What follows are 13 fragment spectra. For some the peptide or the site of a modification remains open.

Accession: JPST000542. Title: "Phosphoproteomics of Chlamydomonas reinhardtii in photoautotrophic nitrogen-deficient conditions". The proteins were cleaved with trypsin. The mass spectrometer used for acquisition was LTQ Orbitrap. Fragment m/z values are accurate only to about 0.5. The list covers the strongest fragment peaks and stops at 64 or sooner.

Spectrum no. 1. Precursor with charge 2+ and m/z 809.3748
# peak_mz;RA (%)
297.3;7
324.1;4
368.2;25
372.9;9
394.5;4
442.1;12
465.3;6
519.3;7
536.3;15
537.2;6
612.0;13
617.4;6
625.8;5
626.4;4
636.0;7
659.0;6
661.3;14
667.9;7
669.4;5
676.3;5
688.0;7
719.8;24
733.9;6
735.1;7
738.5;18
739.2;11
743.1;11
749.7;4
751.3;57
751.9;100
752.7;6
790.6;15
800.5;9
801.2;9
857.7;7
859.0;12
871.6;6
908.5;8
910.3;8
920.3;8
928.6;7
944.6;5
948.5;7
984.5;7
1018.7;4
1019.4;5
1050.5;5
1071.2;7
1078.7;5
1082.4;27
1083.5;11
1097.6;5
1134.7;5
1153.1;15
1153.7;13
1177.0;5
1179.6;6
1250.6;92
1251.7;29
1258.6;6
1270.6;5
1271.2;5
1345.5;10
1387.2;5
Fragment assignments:
1250.6	y11
1251.7	y11+i
1082.4	y9
368.2	b4
536.3	b6
661.3	y12^2
1153.7	y10
442.1	y4
1083.5	y9+i
1345.5	b14-98
800.5	precursor-18^2
908.5	b9
984.5	y9-98
297.3	b3
519.3	b6-17
465.3	b5
537.2	b6+i
676.3	y13-98^2
625.8	y11^2
Plausible peptides: {"APQAPAPQM[Oxidation]TS[Phospho]PLGR": 0.85, "APQAPAPQM[Oxidation]T[Phospho]SPLGR": 0.15}
The doubt is over which residue is modified.
Measured neutral mass: 1616.735 Da

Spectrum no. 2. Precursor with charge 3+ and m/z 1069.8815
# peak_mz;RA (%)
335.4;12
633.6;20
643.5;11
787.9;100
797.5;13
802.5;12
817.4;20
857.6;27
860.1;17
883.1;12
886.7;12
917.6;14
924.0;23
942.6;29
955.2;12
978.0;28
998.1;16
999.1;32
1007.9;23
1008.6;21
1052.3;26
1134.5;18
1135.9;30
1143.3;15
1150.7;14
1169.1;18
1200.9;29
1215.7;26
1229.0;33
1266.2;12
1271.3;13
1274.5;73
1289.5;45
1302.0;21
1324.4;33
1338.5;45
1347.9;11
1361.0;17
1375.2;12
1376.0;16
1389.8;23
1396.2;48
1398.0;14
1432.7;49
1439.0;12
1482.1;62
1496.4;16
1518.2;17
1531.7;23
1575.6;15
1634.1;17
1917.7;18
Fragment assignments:
787.9	b14^2
1274.5	y25^2
1482.1	b28^2
1338.5	b25-18^2
1324.4	y14
942.6	b17^2
857.6	b8
1531.7	b29^2
1008.6	y11
1634.1	y17
1376.0	b26^2
886.7	y18-18^2
643.5	b6-18
Plausible peptides: {"LTEFGIPVDELGFRPLVTNTST[Phospho]GPAGLVVGA": 0.40, "LTEFGIPVDELGFRPLVTNTS[Phospho]TGPAGLVVGA": 0.30, "LTEFGIPVDELGFRPLVTNT[Phospho]STGPAGLVVGA": 0.10, "LTEFGIPVDELGFRPLVT[Phospho]NTSTGPAGLVVGA": 0.05}
The doubt is over which residue is modified.
Measured neutral mass: 3206.623 Da

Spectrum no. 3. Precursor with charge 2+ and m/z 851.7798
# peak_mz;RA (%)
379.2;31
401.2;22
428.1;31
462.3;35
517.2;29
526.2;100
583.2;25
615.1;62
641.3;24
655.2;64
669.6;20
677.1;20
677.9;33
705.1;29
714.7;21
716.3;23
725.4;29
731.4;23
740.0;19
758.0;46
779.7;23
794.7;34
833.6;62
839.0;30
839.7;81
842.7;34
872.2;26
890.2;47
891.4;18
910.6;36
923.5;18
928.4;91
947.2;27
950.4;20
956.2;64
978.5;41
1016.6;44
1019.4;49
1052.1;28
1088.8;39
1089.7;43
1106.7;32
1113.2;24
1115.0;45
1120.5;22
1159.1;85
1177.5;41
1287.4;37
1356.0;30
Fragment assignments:
526.2	y4
928.4	y8
655.2	y5
615.1	b5
890.2	b7
1177.5	b10
842.7	precursor-18^2
379.2	y3
517.2	b5-98
947.2	b8
872.2	b7-18
950.4	b9-98
677.1	b6-98
891.4	b7+i
Plausible peptides: {"SAC[Carbamidomethyl]S[Phospho]EC[Carbamidomethyl]DGTEFM[Oxidation]GR": 0.60, "S[Phospho]AC[Carbamidomethyl]SEC[Carbamidomethyl]DGTEFM[Oxidation]GR": 0.40}
The doubt is over which residue is modified.
Measured neutral mass: 1701.545 Da

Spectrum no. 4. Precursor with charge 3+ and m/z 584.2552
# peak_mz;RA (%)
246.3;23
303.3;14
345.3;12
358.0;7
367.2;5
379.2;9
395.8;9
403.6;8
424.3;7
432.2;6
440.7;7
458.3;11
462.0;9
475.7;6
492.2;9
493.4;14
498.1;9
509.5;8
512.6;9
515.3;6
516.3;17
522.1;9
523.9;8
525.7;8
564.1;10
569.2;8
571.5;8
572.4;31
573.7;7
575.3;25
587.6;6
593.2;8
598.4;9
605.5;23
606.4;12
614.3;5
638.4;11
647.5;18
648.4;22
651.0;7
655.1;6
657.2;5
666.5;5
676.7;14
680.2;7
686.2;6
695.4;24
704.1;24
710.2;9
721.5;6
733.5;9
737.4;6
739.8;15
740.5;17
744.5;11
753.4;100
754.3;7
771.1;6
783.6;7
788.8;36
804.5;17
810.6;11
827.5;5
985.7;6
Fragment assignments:
753.4	b16^2
788.8	b17^2
575.3	b6-18
704.1	b15^2
246.3	y2
605.5	y5
647.5	b14^2
676.7	y6
303.3	y5^2
345.3	y3
606.4	y5+i
458.3	y4
744.5	b16-18^2
710.2	y16-98^2
733.5	y7
598.4	b14-98^2
395.8	y8^2
379.2	b4
593.2	b6
573.7	b13^2
783.6	y17-98^2
424.3	y9^2
655.1	b15-98^2
737.4	b8
432.2	b10-98^2
Plausible peptides: {"SM[Oxidation]GSTLGSS[Phospho]GGGAM[Oxidation]LVAR": 0.55, "SM[Oxidation]GSTLGS[Phospho]SGGGAM[Oxidation]LVAR": 0.30, "SM[Oxidation]GST[Phospho]LGSSGGGAM[Oxidation]LVAR": 0.05}
The doubt is over which residue is modified.
Measured neutral mass: 1749.744 Da

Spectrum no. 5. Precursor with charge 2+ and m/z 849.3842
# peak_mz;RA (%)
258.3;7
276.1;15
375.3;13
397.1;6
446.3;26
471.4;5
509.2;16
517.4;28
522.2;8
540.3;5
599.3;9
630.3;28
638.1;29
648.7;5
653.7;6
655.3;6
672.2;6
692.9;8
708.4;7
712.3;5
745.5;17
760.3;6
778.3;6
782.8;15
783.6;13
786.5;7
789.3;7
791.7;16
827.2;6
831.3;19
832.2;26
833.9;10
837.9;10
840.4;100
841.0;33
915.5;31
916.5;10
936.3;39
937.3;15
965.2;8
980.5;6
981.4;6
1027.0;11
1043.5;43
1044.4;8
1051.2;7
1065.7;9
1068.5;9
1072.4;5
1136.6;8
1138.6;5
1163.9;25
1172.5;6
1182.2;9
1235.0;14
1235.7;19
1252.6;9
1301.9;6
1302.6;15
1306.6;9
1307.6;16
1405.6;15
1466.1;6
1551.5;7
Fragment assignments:
1043.5	y10
936.3	b8-17
915.5	y9
638.1	b5-17
630.3	y6
517.4	y5
446.3	y4
745.5	y7
509.2	b4-17
276.1	y2
1405.6	b13-17
937.3	b8-17+i
375.3	y3
916.5	y9+i
1252.6	b11
1306.6	b12-17
1068.5	b9
1044.4	y10+i
692.9	y13-18^2
258.3	y2-18
655.3	b5
397.1	b3
1301.9	y12
Plausible peptides: {"QS[Phospho]TEEQGLDLAAVEK": 0.55, "QST[Phospho]EEQGLDLAAVEK": 0.45}
The doubt is over which residue is modified.
Measured neutral mass: 1696.754 Da

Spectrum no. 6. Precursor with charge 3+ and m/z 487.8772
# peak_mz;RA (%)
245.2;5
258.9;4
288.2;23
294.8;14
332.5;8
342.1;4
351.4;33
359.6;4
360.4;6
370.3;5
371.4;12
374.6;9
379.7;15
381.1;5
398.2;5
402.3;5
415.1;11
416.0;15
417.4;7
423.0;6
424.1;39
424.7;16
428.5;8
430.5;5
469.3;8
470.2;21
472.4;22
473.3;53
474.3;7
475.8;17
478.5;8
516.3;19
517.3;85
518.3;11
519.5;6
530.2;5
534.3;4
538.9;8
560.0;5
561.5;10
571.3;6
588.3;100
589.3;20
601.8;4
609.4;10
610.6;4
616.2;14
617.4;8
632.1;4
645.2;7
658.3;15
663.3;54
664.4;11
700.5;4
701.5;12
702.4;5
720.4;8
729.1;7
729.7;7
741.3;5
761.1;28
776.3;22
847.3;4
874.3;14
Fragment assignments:
588.3	y5
517.3	y4
663.3	b6-98
473.3	b8^2
424.1	b8-98^2
351.4	y6^2
761.1	b6
776.3	b7-98
589.3	y5+i
416.0	y7^2
658.3	b11^2
294.8	y5^2
874.3	b7
701.5	y6
518.3	y4+i
664.4	b6-98+i
609.4	b11-98^2
571.3	y5-17
370.3	y3-18
702.4	y6+i
381.1	b6^2
601.8	b10^2
632.1	b5
847.3	b8-98
Plausible peptides: {"S[Phospho]M[Oxidation]STEELAEQLK": 0.60, "SM[Oxidation]S[Phospho]TEELAEQLK": 0.20, "SM[Oxidation]ST[Phospho]EELAEQLK": 0.05}
The doubt is over which residue is modified.
Measured neutral mass: 1460.610 Da

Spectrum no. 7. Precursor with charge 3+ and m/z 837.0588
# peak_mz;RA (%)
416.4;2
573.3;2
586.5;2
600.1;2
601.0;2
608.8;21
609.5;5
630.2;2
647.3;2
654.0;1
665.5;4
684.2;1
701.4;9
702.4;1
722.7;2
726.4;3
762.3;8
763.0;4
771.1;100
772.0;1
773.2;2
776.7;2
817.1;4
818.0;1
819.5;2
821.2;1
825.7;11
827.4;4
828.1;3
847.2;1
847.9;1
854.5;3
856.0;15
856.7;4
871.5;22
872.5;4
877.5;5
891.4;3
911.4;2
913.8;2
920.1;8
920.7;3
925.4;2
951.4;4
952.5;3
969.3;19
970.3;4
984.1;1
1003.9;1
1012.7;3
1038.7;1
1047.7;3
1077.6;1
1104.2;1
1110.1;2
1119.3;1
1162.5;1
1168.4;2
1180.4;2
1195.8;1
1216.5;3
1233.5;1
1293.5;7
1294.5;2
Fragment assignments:
771.1	y15^2
871.5	b10-98
608.8	y12^2
969.3	b10
856.0	y17^2
701.4	b8-98
762.3	y15-18^2 or y15-17^2
920.1	y19^2
1293.5	b13
877.5	y8
827.4	y16^2
970.3	b10+i
872.5	b10-98+i
951.4	b10-18
665.5	y13^2
817.1	b17^2
1047.7	b22^2
1012.7	y21^2
891.4	y18^2
1216.5	y12
1294.5	b13+i
573.3	b6-98
702.4	b8-98+i
Plausible peptides: {"GNS[Phospho]FGQGAGLPNLPNGASGM[Oxidation]GLLQR": 0.99}
Measured neutral mass: 2508.155 Da

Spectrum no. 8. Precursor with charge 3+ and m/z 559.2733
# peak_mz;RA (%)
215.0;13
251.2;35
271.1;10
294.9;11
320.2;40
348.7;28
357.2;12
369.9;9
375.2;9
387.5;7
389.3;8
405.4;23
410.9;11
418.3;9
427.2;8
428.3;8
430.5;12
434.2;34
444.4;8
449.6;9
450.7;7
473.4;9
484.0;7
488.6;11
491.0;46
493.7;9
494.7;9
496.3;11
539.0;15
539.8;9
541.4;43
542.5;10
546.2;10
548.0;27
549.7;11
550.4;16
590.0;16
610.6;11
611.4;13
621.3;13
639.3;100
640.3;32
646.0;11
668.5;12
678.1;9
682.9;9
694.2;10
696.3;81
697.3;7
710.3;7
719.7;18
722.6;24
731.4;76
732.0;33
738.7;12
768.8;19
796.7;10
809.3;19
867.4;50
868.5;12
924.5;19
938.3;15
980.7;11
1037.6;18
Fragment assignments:
639.3	y5
696.3	y6
731.4	y14^2
867.4	b9
491.0	b10^2
541.4	y5-98
320.2	y5^2
434.2	b9^2
640.3	y5+i
348.7	y6^2
405.4	y7^2
809.3	y7
1037.6	b11
590.0	y11^2
611.4	b6
621.3	y5-18
868.5	b9+i
357.2	y3-18
542.5	y5-98+i
375.2	y3
444.4	y4-98
484.0	y10-98^2
Plausible peptides: {"DVGPELNAALGPS[Phospho]LSR": 0.60, "DVGPELNAALGPSLS[Phospho]R": 0.35}
The doubt is over which residue is modified.
Measured neutral mass: 1674.798 Da

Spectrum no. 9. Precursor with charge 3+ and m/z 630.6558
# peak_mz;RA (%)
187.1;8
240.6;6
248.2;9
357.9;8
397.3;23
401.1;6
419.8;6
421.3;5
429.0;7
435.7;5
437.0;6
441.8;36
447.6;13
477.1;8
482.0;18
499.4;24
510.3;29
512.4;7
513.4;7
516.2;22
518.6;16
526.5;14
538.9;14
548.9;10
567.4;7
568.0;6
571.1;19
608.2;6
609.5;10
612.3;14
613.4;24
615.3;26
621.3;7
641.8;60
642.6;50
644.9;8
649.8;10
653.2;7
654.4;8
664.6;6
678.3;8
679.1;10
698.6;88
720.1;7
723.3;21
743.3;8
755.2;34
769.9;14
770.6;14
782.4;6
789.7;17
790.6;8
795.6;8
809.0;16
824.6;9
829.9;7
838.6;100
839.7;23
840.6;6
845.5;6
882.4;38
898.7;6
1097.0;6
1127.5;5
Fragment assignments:
838.6	y15^2
698.6	y13^2
641.8	y12^2
882.4	y8
441.8	y8^2
755.2	y14^2
510.3	b5-98
615.3	y5
613.4	y11^2
499.4	y9^2
397.3	b4-98
516.2	y4
789.7	y15-98^2
447.6	b8^2
548.9	y10^2
248.2	b4^2
357.9	y6^2
477.1	b4-18
187.1	a2
567.4	b6-98
608.2	b5
Plausible peptides: {"TLS[Phospho]LLGEVDPAVVGHFR": 0.95, "T[Phospho]LSLLGEVDPAVVGHFR": 0.05}
The doubt is over which residue is modified.
Measured neutral mass: 1888.946 Da

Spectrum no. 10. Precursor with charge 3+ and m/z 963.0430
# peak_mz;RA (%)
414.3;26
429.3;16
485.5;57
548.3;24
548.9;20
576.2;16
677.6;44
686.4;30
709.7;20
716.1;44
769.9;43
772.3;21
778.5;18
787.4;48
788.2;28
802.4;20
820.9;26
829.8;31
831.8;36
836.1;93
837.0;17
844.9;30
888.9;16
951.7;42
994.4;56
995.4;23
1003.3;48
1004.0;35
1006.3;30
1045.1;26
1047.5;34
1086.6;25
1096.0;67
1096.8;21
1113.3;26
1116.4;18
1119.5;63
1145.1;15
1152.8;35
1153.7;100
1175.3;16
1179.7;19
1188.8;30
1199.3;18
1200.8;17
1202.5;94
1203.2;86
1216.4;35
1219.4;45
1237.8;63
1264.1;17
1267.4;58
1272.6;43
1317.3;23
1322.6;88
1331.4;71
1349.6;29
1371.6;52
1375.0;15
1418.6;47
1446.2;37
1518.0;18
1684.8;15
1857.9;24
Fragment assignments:
836.1	b15-18^2
1237.8	b22^2
1267.4	y23^2
485.5	y5
994.4	b18-98^2
1371.6	b12
787.4	b14^2
1272.6	b24-98^2
1216.4	y12-98
1152.8	b21-98^2
1188.8	b22-98^2
844.9	b15^2
686.4	b12^2
1113.3	b10
414.3	y4
709.7	y14-98^2 or b6
802.4	y8
778.5	b7-18 or b14-18^2
1199.3	y11
Plausible peptides: {"KKPEPESDSDEESDDS[Phospho]DDSDDAPAVK": 0.25, "KKPEPESDSDEES[Phospho]DDSDDSDDAPAVK": 0.20, "KKPEPESDS[Phospho]DEESDDSDDSDDAPAVK": 0.20, "KKPEPESDSDEESDDSDDS[Phospho]DDAPAVK": 0.15}
The doubt is over which residue is modified.
Measured neutral mass: 2886.107 Da

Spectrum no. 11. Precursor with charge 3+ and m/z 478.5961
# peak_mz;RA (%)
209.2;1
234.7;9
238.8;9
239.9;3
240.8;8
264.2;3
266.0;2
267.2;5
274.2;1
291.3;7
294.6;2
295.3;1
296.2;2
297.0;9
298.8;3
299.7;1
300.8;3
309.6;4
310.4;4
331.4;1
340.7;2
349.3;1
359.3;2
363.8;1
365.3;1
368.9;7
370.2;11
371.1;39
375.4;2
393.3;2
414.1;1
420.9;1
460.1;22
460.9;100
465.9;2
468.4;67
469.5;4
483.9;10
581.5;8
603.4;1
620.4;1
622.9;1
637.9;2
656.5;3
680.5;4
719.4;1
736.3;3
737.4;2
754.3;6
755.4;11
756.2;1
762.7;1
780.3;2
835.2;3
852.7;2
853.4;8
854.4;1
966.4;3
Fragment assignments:
468.4	y4
371.1	y3
755.4	b8-98
234.7	y4^2
853.4	b8
291.3	y5^2
368.9	b7-18^2
754.3	b7
267.2	b2
469.5	y4+i
680.5	y6
656.5	b7-98
966.4	b9
854.4	b8+i
Plausible peptides: {"S[Phospho]VSVSTIVIPPVR": 0.45, "SVS[Phospho]VSTIVIPPVR": 0.30, "SVSVS[Phospho]TIVIPPVR": 0.10, "SVSVST[Phospho]IVIPPVR": 0.10}
The doubt is over which residue is modified.
Measured neutral mass: 1432.766 Da

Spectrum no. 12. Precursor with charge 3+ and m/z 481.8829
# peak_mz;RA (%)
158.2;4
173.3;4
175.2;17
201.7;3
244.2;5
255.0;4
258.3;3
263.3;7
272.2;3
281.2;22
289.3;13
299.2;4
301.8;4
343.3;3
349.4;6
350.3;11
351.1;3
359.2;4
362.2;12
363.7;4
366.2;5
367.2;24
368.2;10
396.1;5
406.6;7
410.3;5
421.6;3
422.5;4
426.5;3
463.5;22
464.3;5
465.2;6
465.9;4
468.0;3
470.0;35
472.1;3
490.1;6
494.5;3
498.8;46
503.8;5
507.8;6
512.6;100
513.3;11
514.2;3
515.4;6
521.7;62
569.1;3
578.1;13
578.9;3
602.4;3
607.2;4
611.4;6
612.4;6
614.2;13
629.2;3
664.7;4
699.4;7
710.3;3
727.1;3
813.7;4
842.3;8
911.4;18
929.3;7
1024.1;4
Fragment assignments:
512.6	b9-18^2
521.7	b9^2
911.4	b8-18
175.2	y1
578.1	b10^2
289.3	y2
614.2	b5
350.3	y6-18^2
842.3	b7
929.3	b8
515.4	y4
301.8	y5^2
359.2	y6^2
602.4	y5
Plausible peptides: {"TTS[Phospho]EDLDSILNR": 0.40, "TT[Phospho]SEDLDSILNR": 0.30, "T[Phospho]TSEDLDSILNR": 0.30}
The doubt is over which residue is modified.
Measured neutral mass: 1442.627 Da

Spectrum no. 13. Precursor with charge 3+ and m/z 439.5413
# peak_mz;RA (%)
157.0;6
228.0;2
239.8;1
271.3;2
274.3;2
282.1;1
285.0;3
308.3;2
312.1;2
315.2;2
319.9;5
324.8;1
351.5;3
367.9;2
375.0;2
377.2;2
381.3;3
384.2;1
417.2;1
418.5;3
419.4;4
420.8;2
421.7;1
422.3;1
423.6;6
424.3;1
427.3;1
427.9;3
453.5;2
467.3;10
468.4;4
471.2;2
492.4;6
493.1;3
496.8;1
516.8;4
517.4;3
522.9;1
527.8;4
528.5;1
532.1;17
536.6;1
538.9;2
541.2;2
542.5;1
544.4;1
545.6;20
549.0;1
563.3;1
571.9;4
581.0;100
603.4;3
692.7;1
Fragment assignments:
581.0	y11^2
545.6	y10^2
532.1	y11-98^2
467.3	y8^2
423.6	y7^2
516.8	y9^2
285.0	b4
471.2	b6
228.0	b3
Plausible peptides: {"GVAGVSGGSS[Phospho]FRR": 0.65, "GVAGVSGGS[Phospho]SFRR": 0.35}
The doubt is over which residue is modified.
Measured neutral mass: 1315.602 Da